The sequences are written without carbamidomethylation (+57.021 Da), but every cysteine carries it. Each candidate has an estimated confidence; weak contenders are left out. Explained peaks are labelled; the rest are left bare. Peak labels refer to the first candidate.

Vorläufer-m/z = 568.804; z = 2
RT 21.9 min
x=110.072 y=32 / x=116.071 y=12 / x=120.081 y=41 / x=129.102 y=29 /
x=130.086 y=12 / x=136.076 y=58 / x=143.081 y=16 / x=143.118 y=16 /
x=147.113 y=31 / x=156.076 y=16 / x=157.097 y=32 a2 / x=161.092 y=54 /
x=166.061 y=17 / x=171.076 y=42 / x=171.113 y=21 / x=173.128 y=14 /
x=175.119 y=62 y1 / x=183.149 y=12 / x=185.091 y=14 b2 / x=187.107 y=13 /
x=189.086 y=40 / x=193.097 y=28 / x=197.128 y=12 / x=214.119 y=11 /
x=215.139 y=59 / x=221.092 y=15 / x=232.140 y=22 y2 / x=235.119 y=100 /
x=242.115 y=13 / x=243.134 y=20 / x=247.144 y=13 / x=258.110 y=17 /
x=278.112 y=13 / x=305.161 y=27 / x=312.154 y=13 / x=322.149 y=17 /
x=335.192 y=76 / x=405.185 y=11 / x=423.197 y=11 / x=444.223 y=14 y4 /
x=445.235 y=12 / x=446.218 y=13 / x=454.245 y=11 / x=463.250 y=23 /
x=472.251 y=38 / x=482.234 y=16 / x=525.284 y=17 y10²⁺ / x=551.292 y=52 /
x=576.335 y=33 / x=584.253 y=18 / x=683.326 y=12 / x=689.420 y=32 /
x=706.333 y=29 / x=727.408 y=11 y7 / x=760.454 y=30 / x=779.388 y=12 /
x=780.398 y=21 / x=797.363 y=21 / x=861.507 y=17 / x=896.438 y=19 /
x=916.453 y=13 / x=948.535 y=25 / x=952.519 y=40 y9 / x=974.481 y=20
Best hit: SPPQALVPN(+0.98)GR 55%
Precursor neutral mass: 1135.593 Da

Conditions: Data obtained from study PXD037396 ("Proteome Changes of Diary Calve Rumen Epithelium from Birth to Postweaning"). The sample was prepared from Bos taurus. Recorded for this sample: strain: Holstein; material: rumen epithelium. Proteolytic enzyme: trypsin. Spectra were acquired by HCD fragmentation; the instrument was Q Exactive HF.